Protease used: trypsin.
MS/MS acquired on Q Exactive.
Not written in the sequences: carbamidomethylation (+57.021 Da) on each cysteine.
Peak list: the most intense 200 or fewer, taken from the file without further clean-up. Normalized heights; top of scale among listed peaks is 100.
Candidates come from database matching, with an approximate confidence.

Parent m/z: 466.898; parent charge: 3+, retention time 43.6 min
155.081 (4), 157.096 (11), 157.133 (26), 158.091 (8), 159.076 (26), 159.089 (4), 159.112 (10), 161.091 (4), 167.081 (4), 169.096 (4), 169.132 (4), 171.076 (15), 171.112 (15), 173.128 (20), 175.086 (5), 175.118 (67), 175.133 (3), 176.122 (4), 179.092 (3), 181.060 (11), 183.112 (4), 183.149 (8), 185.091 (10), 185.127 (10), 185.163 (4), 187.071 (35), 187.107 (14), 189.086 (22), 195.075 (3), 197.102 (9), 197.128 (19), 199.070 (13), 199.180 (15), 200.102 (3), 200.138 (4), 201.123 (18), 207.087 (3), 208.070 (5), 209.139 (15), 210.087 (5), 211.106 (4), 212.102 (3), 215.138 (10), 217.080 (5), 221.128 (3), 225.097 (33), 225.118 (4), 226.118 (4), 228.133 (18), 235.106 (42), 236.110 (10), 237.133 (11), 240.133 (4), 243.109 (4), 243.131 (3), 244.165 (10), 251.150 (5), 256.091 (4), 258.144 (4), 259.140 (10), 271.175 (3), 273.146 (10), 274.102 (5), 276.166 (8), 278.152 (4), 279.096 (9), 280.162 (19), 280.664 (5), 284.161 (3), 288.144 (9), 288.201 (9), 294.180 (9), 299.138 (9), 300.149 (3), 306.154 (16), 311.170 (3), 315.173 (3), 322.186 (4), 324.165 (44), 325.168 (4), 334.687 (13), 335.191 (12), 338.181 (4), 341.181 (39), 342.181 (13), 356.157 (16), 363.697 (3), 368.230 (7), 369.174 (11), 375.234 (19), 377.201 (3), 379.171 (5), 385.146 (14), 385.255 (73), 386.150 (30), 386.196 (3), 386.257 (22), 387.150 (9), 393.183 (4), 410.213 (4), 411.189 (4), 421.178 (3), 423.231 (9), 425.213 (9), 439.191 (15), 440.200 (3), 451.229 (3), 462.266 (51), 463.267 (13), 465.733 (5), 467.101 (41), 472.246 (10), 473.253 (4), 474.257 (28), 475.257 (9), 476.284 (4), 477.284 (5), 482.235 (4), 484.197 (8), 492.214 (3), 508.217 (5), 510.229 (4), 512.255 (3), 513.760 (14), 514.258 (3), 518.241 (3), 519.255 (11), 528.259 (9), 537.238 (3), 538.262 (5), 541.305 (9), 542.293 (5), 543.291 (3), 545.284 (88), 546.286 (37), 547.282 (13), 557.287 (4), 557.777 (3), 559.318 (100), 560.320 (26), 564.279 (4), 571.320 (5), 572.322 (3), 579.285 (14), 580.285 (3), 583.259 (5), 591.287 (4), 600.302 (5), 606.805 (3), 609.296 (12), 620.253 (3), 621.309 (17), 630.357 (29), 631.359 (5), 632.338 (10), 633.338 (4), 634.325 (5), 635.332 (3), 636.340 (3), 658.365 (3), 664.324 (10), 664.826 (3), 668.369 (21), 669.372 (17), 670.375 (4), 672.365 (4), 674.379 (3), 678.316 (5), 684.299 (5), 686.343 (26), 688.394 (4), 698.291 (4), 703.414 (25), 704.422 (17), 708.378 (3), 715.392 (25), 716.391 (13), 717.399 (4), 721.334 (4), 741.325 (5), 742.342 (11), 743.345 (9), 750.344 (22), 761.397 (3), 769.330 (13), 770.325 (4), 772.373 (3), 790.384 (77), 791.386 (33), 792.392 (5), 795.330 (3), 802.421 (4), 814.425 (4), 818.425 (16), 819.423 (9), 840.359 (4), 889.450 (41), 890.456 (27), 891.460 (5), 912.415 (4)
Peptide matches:
#1 ADVSHVCAPSVTR, probability 0.99
Elemental formula: C57H95N19O20S
Interpreted peaks: 158.091 [y1-NH3] | 159.076 [a2] | 175.118 [y1] | 176.122 [y1 M+1] | 187.071 [b2] | 258.144 [a3] | 259.140 [y2-NH3] | 276.166 [y2] | 280.162 [y5++] | 280.664 [y5++ M+1] | 284.161 [PSV internal] | 306.154 [VSH-H2O internal] | 324.165 [VSH internal] | 325.168 [VSH internal M+1] | 375.234 [y3] | 423.231 [VSHV internal] | 439.191 [DVSH internal] | 462.266 [y4] | 463.267 [y4 M+1] | 482.235 [a5] | 484.197 [SHVC internal] | 492.214 [b5-H2O] | 510.229 [b5] | 513.760 [y9++] | 514.258 [y9++ M+1] | 541.305 [y5-H2O] | 542.293 [y5-NH3] | 559.318 [y5] | 560.320 [y5 M+1] | 591.287 [b6-H2O] | 606.805 [y11++] | 609.296 [b6] | 630.357 [y6] | 631.359 [y6 M+1] | 664.324 [y12++] | 664.826 [y12++ M+1] | 769.330 [b7] | 772.373 [y7-H2O] | 790.384 [y7] | 791.386 [y7 M+1] | 792.392 [y7 M+2] | 840.359 [b8] | 889.450 [y8] | 890.456 [y8 M+1] | 891.460 [y8 M+2]